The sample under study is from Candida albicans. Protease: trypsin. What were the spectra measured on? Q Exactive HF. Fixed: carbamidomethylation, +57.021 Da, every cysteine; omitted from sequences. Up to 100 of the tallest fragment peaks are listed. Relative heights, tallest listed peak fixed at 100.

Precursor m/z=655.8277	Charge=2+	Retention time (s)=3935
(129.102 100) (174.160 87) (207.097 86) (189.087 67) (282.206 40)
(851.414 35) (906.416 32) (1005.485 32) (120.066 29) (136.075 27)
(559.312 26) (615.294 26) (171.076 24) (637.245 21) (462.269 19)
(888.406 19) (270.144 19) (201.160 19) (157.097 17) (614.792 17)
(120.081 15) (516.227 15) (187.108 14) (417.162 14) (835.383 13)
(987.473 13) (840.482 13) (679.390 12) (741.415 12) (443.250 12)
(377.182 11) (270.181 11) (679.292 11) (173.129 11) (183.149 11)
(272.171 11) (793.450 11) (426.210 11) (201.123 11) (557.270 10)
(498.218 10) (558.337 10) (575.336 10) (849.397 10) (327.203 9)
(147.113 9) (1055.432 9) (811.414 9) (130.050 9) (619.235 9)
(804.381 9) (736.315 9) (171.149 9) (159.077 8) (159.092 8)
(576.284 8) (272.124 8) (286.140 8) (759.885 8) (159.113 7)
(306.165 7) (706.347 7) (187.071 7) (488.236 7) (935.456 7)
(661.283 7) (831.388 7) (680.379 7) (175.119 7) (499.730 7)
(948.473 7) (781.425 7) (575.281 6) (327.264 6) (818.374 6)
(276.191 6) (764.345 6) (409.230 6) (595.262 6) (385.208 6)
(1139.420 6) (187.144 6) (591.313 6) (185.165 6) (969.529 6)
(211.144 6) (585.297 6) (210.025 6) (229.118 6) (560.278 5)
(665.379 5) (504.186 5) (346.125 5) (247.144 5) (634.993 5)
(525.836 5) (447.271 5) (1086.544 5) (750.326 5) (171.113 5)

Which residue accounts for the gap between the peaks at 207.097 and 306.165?
gap=99.068; residue=valine (V); residue mass=99.068

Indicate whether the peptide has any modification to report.
Negative.

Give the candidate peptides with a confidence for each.
GVLGYTEDAVVST (99%)

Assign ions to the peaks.
mz,ion
120.066,y1
207.097,y2
306.165,y3
157.097,b2
270.181,b3
327.203,b4
591.313,b6
835.383,b8
906.416,b9
1005.485,b10
189.087,y2-18
888.406,b9-18
987.473,b10-18
1086.544,b11-18
129.102,a2
286.140,internal DAV
346.125,internal TED
385.208,internal DAVV
417.162,internal TEDA
136.075,immonium Y

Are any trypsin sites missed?
No missed sites.

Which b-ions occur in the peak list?
b2, b3, b4, b6, b8, b9 and b10.

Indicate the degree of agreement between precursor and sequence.
Calculation gives m/z 655.8274, hence an error of +0.5 ppm.

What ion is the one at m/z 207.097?
You are looking at y2 at m/z 207.097, which corresponds to the last 2 residues (ST), charge 1+.